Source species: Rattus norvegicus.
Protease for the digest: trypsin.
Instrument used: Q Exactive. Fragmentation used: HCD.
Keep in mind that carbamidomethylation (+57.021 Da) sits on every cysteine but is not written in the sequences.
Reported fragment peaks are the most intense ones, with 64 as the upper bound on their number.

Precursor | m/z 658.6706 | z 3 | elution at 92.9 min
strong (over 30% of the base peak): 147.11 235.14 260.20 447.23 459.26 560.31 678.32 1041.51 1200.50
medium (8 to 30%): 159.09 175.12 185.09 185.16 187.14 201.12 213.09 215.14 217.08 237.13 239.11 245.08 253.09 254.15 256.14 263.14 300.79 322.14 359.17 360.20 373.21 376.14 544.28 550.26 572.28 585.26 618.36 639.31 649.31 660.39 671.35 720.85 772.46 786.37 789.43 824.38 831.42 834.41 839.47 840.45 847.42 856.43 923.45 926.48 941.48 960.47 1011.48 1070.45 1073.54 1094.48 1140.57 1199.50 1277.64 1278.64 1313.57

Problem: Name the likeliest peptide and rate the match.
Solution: VYGTIYHVN[Deamidated]HGNPFNLK
Reliability: 0.99

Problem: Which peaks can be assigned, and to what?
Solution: 147.11 = y1 | 235.14 = a2 | 260.20 = y2 | 263.14 = b2 | 322.14 = int. YGT | 359.17 = int. NPF | 618.36 = y5 | 639.31 = y11^2+ | 720.85 = y12^2+ | 789.43 = y7 | 834.41 = b7 | 847.42 = y15-H2O^2+ | 856.43 = y15^2+ | 926.48 = y8 | 1041.51 = y9 | 1140.57 = y10 | 1277.64 = y11 | 1278.64 = y11 13C

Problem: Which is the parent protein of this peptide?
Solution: Glycine N-acyltransferase (Glyat, Q5PQT3), residues 28 to 44.

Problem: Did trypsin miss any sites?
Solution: The peptide contains none.

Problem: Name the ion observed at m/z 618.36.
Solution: The m/z 618.36 peak is y5, meaning the last 5 residues (PFNLK), charge 1+.

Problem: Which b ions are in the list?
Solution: b2 and b7.